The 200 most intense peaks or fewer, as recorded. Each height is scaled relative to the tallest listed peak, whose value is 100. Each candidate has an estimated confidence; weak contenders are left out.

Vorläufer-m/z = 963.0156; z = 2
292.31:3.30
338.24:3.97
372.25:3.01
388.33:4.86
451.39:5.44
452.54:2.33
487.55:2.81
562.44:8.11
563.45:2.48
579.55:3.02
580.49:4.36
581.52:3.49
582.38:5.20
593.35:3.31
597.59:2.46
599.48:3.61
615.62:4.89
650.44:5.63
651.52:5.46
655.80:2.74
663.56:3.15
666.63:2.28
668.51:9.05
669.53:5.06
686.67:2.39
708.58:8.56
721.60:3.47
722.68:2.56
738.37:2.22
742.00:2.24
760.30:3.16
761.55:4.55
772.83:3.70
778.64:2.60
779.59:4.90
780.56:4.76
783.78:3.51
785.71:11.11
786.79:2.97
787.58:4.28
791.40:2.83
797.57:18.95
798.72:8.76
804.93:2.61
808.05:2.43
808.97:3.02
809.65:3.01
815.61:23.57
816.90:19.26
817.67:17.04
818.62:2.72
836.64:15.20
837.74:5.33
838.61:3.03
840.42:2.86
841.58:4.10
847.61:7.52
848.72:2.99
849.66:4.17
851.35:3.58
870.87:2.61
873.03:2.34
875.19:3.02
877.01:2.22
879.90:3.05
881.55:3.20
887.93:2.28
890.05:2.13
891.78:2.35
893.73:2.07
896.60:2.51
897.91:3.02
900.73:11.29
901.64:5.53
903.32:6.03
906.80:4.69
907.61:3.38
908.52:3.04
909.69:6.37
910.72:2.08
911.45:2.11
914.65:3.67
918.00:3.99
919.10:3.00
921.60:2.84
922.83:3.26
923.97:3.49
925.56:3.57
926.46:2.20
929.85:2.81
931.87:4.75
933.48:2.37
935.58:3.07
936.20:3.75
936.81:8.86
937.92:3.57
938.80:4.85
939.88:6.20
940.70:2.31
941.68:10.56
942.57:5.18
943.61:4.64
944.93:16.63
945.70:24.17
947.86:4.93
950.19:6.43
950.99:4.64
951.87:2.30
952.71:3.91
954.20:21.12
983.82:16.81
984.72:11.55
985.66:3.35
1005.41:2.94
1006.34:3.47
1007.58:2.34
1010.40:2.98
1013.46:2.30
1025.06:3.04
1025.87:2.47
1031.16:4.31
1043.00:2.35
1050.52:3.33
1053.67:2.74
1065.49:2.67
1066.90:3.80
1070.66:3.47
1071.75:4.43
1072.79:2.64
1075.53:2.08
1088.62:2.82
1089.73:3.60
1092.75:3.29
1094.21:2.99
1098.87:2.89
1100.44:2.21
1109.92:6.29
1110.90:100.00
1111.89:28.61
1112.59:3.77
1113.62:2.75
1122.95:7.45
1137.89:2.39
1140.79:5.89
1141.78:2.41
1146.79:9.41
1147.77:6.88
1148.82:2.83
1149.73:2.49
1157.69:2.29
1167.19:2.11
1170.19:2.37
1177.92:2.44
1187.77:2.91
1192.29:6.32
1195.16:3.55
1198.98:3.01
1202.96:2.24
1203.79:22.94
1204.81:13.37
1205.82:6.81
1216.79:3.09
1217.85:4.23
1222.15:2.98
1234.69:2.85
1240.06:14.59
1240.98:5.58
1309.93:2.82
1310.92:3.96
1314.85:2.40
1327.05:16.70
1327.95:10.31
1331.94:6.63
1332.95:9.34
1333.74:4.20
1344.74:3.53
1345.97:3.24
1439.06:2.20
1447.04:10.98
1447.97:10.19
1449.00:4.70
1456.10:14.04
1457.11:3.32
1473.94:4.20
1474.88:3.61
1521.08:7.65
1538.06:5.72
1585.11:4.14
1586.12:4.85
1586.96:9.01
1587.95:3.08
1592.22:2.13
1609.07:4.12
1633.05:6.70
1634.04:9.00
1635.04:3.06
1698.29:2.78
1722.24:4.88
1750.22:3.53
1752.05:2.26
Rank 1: QVLEESEPIDGLQVALGK
Assignment confidence: 0.99
Mods: none | Chemical formula: C84H141N21O30 | Monoisotopic mass: 1924.0153 Da | Mass error: +0.7 ppm | Explained intensity: 31% | Backbone bonds with an ion: 11 of 17
Identified fragments: 1110.90 = y11+, 1111.89 = y11+ M+1, 815.61 = b7+, 954.20 = parent-H2O++, 797.57 = b7-H2O+, 1327.05 = y13+, 1240.06 = y12+, 1456.10 = y14+, 900.73 = y9+, 785.71 = y8+, 1327.95 = y13+ M+1, 668.51 = b6-H2O+, 798.72 = b7-H2O+ M+1, 1140.79 = b10+, 1538.06 = b14+, 1240.98 = y12+ M+1, 901.64 = y9+ M+1, 615.62 = y6+, 1586.12 = y15+ M+1, 787.58 = a7+, 1585.11 = y15+, 1609.07 = b15+, 1310.92 = b12+, 599.48 = b5+, 1457.11 = y14+ M+1, 786.79 = y8+ M+1, 1309.93 = y13-NH3+, 487.55 = y5+, 597.59 = y6-H2O+, 1141.78 = b10+ M+1

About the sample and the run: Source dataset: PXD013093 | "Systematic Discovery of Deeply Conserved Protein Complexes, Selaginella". Organism(s): Selaginella moellendorffii. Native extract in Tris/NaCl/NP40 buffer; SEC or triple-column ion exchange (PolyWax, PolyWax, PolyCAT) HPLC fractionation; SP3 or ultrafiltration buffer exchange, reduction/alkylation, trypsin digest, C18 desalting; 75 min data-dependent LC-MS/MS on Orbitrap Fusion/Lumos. Sample details: run type: fraction series; material: green tissue; extract: native protein extract, size exclusion chromatography; fraction: SEC fraction 12. The proteins were cleaved with trypsin. Recorded on Orbitrap Fusion Lumos. Fragment tolerance: 0.5 m/z.